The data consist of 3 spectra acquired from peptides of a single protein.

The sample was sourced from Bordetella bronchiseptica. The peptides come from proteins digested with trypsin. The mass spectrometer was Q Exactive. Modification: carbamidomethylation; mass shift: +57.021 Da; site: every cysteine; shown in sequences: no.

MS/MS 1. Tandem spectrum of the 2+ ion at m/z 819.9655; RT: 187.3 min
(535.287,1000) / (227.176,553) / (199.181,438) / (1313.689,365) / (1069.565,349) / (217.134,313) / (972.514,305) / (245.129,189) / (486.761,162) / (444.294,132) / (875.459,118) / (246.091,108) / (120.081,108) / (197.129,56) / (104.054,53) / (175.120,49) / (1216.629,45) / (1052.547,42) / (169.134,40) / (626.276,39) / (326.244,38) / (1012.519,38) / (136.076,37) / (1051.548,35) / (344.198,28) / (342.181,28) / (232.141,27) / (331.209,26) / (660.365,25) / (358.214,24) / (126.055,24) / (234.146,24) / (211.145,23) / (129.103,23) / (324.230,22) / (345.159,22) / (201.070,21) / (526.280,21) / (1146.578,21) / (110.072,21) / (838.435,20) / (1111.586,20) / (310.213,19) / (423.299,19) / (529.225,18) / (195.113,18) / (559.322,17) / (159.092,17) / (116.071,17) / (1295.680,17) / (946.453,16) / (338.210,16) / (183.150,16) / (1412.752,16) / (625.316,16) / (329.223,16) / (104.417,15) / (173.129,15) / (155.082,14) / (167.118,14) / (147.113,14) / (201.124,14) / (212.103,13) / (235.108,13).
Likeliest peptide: LIVPFPPGGTTDIVGR - 99%
Identified fragments:
imm(F)	120.081
int. PG	155.082
int. PP-28	167.118
int. VP-28	169.134
y1	175.120
int. PP	195.113
int. VP	197.129
a2	199.181
int. PGG	212.103
int. PF-28	217.134
b2	227.176
y2	232.141
int. PF	245.129
int. IVP	310.213
b3	326.244
y3	331.209
int. PFP	342.181
int. VPF	344.198
b4	423.299
y4	444.294
y10^2+	486.761
y11-18^2+	526.280
int. PGGTTD	529.225
y11^2+	535.287
y5	559.322
y6	660.365
y9	875.459
y10	972.514
y11-18	1051.548
y11-17	1052.547
y11	1069.565
y12	1216.629
y13-18	1295.680
y13	1313.689
y14	1412.752

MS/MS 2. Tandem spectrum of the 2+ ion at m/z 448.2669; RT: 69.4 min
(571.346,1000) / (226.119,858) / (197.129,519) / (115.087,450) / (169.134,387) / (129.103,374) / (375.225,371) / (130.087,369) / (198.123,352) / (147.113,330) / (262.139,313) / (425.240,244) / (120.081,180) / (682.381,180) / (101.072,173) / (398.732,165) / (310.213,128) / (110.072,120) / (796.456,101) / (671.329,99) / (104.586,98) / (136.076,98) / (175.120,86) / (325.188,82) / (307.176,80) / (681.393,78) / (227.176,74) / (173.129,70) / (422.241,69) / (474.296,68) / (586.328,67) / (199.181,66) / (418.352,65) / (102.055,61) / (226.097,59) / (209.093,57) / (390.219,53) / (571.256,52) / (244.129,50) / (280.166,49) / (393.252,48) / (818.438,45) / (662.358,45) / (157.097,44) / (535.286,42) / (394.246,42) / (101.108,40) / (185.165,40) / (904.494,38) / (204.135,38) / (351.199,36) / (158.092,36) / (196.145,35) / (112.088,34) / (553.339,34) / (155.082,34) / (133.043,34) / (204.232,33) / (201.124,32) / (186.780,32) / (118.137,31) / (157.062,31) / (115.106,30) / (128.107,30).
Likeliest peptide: VPQPVIDK - 99%
Identified fragments:
imm(Q)	101.072
imm(K)	101.108
y1-18	129.103
y1-17	130.087
y1	147.113
a2	169.134
b2	197.129
int. PQ-28	198.123
int. PQ	226.119
y2-18	244.129
y2	262.139
b3-18	307.176
int. PVI	310.213
b3	325.188
y3	375.225
y7-17^2+	390.219
a4	394.246
y7^2+	398.732
b4	422.241
int. PVID	425.240
y4	474.296
y5-18	553.339
y5	571.346
y6-18	681.393
y6-17	682.381
y7	796.456

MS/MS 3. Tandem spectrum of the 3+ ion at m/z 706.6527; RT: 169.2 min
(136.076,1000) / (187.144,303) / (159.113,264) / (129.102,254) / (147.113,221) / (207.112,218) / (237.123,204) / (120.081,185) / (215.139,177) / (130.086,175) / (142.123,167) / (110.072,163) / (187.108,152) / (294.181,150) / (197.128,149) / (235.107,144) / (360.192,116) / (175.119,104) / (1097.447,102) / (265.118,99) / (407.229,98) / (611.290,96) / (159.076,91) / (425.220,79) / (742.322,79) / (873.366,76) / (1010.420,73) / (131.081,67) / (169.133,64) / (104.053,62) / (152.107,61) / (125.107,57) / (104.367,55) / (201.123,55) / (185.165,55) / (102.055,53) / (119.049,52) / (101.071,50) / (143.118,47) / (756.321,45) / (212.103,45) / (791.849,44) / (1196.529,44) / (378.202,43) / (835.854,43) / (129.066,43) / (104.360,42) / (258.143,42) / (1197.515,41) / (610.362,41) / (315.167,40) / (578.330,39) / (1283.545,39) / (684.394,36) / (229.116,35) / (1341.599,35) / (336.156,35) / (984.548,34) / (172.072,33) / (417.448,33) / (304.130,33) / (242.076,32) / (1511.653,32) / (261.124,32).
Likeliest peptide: LTYASAGNGSVSHMMGEMFK - 99%
Identified fragments:
int. AG-28	101.071
imm(E)	102.055
imm(M)	104.053
imm(H)	110.072
imm(F)	120.081
int. AG	129.066
y1-18	129.102
y1-17	130.086
int. AS-28	131.081
imm(Y)	136.076
y1	147.113
int. AS	159.076
int. GN	172.072
a2	187.144
b2-18	197.128
int. YA-28	207.112
b2	215.139
int. YA	235.107
int. TY-28	237.123
int. TY	265.118
y2	294.181
int. TYA	336.156
b3-18	360.192
b3	378.202
y3	425.220
y5	611.290
y6	742.322
y14^2+	756.321
y15^2+	791.849
y7	873.366
y8	1010.420
y9	1097.447
y10	1196.529
y11	1283.545
y14	1511.653
Probably co-isolated: SVAGIDILHVPYK (2+, m/z 706.40): b2 187.108, b3 258.143, b4 315.167, y3 407.229, y8 984.548

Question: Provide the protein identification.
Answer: Tripartite tricarboxylate transporter family receptor (L490_1740, A0ABR4RDL2).

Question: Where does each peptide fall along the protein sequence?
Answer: LIVPFPPGGTTDIVGR (38-53), LTYASAGNGSVSHMMGEMFK (158-177), VPQPVIDK (265-272).

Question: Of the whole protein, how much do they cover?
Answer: Together they cover 44 out of 328 residues (13%).